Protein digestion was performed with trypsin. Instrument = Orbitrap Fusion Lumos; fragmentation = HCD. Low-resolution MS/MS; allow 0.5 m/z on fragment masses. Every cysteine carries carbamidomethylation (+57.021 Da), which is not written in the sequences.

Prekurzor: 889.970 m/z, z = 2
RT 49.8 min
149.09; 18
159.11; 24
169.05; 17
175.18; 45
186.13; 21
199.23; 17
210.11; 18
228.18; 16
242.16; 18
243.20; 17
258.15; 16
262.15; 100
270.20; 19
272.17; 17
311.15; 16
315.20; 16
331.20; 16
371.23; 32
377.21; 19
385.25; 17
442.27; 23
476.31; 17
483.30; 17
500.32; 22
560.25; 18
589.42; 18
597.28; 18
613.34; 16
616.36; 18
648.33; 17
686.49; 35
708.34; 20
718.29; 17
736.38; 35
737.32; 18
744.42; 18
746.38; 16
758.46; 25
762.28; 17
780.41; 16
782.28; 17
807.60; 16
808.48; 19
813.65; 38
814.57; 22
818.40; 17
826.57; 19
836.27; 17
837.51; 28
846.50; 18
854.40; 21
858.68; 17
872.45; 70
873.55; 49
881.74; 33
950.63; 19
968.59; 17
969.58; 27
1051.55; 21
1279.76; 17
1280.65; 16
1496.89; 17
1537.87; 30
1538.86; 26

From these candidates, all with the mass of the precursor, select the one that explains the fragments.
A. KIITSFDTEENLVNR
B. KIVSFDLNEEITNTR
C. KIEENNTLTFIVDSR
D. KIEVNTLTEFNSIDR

C

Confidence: 0.99
Peaks accounted for: 175.18 = y1 | 262.15 = y2 | 377.21 = y3 | 476.31 = y4 | 589.42 = y5 | 736.38 = y6 | 837.51 = y7 | 950.63 = y8 | 1051.55 = y9 | 1279.76 = y11 | 1537.87 = y13 | 242.16 = b2 | 371.23 = b3 | 500.32 = b4 | 483.30 = b4-NH3 | 597.28 = b5-NH3 | 737.32 = y6+i | 1280.65 = y11+i | 1538.86 = y13+i